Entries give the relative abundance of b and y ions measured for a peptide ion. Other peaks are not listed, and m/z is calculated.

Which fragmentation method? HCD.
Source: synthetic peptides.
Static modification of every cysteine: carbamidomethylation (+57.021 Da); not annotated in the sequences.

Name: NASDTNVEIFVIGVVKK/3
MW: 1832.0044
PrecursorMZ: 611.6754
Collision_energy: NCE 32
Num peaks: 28
147.113 24 y1
186.087 66 b2
273.119 2 b3
275.208 16 y2
322.229 4 y6++
371.763 2 y7++
374.276 21 y3
445.297 12 y8++
473.345 5 y4
501.839 11 y9++
530.366 62 y5
566.360 12 y10++
603.237 9 b6
615.895 14 y11++
643.450 65 y6
672.916 11 y12++
702.305 5 b7
723.440 18 y13++
742.519 47 y7
780.953 21 y14++
824.469 54 y15++
831.348 11 b8
859.988 8 y16++
889.587 100 y8
944.432 4 b9
1002.671 50 y9
1131.714 80 y10
1230.782 14 y11

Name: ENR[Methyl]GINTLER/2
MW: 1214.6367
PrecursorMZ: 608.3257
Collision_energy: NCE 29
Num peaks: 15
175.119 34 y1
244.093 1 b2
304.162 2 y2
400.206 3 b7++
414.210 6 b3
518.293 2 y4
543.804 100 y9++
584.315 2 b5
632.336 10 y5
698.358 2 b6
745.420 2 y6
799.406 6 b7
802.442 23 y7
912.490 10 b8
1041.532 27 b9

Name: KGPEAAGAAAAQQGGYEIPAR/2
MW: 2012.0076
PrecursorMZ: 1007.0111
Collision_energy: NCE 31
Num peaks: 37
175.119 19 y1
186.124 5 b2
246.156 4 y2
283.176 5 b3
343.209 97 y3
412.219 19 b4
456.293 47 y4
483.256 26 b5
554.293 38 b6
585.336 14 y5
611.315 16 b7
682.352 30 b8
748.399 6 y6
753.389 30 b9
805.420 10 y7
824.426 23 b10
862.442 43 y8
895.463 19 b11
914.453 23 y19++
942.964 9 y20++
990.500 36 y9
1023.522 14 b12
1118.559 43 y10
1151.580 8 b13
1189.596 64 y11
1260.633 67 y12
1265.623 3 b15
1331.670 69 y13
1402.707 33 y14
1428.687 4 b16
1459.729 100 y15
1530.766 61 y16
1557.729 11 b17
1601.803 36 y17
1670.813 15 b18
1730.846 6 y18
1884.920 9 y20

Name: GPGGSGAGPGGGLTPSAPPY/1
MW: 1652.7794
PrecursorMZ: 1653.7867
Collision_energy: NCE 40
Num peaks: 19
155.081 15 b2
182.081 1 y1
212.103 24 b3
269.124 37 b4
279.134 66 y2
356.156 10 b5
376.187 100 y3
413.178 7 b6
447.224 5 y4
484.215 9 b7
541.237 7 b8
631.309 5 y6
638.289 3 b9
695.311 3 b10
732.356 2 y7
752.332 4 b11
809.354 2 b12
922.438 2 b13
1023.485 2 b14

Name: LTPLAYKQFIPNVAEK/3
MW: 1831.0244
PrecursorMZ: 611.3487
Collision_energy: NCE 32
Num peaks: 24
147.113 6 y1
215.139 19 b2
276.155 3 y2
312.192 1 b3
329.182 14 y6++
347.193 8 y3
446.261 6 y4
560.304 4 y5
587.335 6 y10++
588.345 1 b10++
657.357 100 y6
659.376 5 b6
668.867 4 y11++
704.385 15 y12++
760.927 13 y13++
770.441 12 y7
809.454 32 y14++
859.977 2 y15++
917.509 13 y8
1045.568 9 y9
1062.598 4 b9
1173.663 4 y10
1336.726 2 y11
1407.763 1 y12

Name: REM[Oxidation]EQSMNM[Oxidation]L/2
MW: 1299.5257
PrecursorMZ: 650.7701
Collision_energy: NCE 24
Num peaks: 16
279.137 21 y2
286.151 2 b2
393.180 17 y3
433.186 4 b3
454.684 2 b7++
511.705 16 b8++
524.221 5 y4
562.229 5 b4
585.223 100 b9++
611.253 8 y5
690.288 24 b5
739.311 2 y6
777.320 13 b6
908.360 36 b7
1022.403 36 b8
1169.438 4 b9

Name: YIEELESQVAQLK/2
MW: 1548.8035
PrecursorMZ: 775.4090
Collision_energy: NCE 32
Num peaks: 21
147.113 16 y1
260.197 28 y2
277.155 87 b2
388.255 31 y3
406.197 37 b3
459.293 73 y4
535.240 35 b4
558.361 35 y5
637.335 1 y11++
648.324 5 b5
686.420 14 y6
773.452 81 y7
777.367 3 b6
864.399 2 b7
902.494 87 y8
992.457 3 b8
1015.578 62 y9
1091.526 3 b9
1144.621 50 y10
1273.663 100 y11
1386.747 5 y12

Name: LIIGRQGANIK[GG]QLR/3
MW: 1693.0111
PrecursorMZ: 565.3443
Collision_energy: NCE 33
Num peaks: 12
175.119 2 y1
227.175 8 b2
416.262 3 y3
649.376 1 y10++
658.399 7 y4
677.887 19 y11++
734.429 100 y12++
771.484 2 y5
790.971 15 y13++
809.499 1 b8
885.526 1 y6
923.542 3 b9

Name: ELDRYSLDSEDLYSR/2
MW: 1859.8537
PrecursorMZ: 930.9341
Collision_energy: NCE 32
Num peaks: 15
175.119 31 y1
262.151 8 y2
425.214 8 y3
514.262 15 b4
538.298 100 y4
653.325 15 y5
752.357 69 y12++
866.413 23 y14++
869.400 85 y7
984.427 15 y8
992.468 62 b8
1097.511 8 y9
1184.543 15 y10
1323.570 46 b11
1347.606 15 y11

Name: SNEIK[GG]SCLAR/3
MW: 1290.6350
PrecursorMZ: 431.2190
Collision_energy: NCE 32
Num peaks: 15
175.119 18 y1
202.082 29 b2
246.156 29 y2
260.139 3 y4++
303.655 2 y5++
331.125 21 b3
359.240 38 y3
424.724 15 y6++
444.209 2 b4
481.266 7 y7++
519.271 36 y4
545.787 1 y8++
606.303 100 y5
848.441 16 y6
961.525 2 y7

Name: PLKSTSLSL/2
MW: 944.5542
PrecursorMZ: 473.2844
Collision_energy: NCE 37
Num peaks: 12
132.102 82 y1
211.144 24 b2
219.134 100 y2
307.679 2 b6++
332.218 5 y3
339.239 17 b3
426.271 15 b4
614.351 18 b6
727.435 13 b7
735.425 10 y7
814.467 4 b8
848.509 5 y8

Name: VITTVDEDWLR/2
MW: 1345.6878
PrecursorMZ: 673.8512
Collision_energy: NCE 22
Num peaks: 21
175.119 7 y1
213.160 100 b2
288.203 5 y2
314.207 28 b3
415.255 10 b4
417.193 3 y6++
466.727 3 y7++
474.282 7 y3
514.324 13 b5
517.251 3 y8++
567.775 59 y9++
589.309 8 y4
624.317 8 y10++
629.350 4 b6
718.352 10 y5
833.379 63 y6
873.420 1 b8
932.447 28 y7
1033.495 30 y8
1134.543 100 y9
1247.627 2 y10

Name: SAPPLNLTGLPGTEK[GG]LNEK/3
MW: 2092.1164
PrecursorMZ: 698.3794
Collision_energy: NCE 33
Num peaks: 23
147.113 9 y1
159.076 10 b2
256.129 6 b3
276.155 5 y2
353.182 1 b4
390.198 11 y3
488.259 2 y7++
503.282 13 y4
516.770 1 y8++
565.296 100 y9++
580.309 2 b6
693.393 45 b7
745.420 19 y5
851.462 5 b9
874.463 13 y6
919.505 4 y16++
968.031 17 y17++
975.511 13 y7
1032.532 28 y8
1061.599 2 b11
1129.585 54 y9
1299.690 4 y11
1400.738 4 y12

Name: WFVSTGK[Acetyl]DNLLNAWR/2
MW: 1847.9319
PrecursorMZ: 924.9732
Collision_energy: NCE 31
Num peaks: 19
175.119 15 y1
334.155 76 b2
361.198 16 y2
432.235 8 y3
433.223 8 b3
546.278 22 y4
659.362 19 y5
708.865 5 y12++
758.399 6 y13++
772.446 6 y6
886.489 36 y7
1001.516 28 y8
1171.622 15 y9
1228.643 59 y10
1329.691 34 y11
1416.723 100 y12
1417.711 17 b12
1515.791 40 y13
1662.860 5 y14